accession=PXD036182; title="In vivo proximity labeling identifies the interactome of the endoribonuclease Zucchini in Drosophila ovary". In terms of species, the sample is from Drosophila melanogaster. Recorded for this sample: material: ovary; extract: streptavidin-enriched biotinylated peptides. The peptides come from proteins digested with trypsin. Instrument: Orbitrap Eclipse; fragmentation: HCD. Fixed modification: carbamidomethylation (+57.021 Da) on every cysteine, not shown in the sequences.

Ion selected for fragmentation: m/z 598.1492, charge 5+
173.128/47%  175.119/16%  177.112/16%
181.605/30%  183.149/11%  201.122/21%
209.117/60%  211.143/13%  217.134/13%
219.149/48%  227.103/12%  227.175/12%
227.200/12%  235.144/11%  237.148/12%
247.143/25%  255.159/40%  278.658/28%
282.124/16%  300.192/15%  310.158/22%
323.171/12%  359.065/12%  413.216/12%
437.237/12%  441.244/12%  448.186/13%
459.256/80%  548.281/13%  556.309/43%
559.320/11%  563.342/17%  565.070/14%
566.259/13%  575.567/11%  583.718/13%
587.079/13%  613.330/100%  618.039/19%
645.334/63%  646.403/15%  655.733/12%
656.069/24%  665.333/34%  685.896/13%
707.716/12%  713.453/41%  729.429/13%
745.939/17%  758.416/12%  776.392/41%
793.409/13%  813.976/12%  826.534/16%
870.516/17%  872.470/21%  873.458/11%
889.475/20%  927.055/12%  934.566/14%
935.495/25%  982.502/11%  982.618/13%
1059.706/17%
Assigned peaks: 181.605 (y4(2+)), 219.149 (a2), 247.143 (b2), 278.658 (y6(2+)), 437.237 (internal PPEL), 441.244 (b4), 459.256 (y5), 556.309 (y6), 613.330 (y7), 776.392 (y8), 889.475 (y9)
Candidate peptides:
1. VFPPELVEQLGIKHVKGILLYGPPGTGK, 0.90
Mods: none; Chemical formula: C142H228N34O36; Precursor error: +1.4 ppm; Matched intensity: 32%; Backbone bonds with an ion: 8 of 27; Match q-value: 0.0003; Organism: Drosophila melanogaster; Neutral mass: 2985.710 Da; Residues whose order the peaks leave open: V1-F2, E5-L19, G25-K28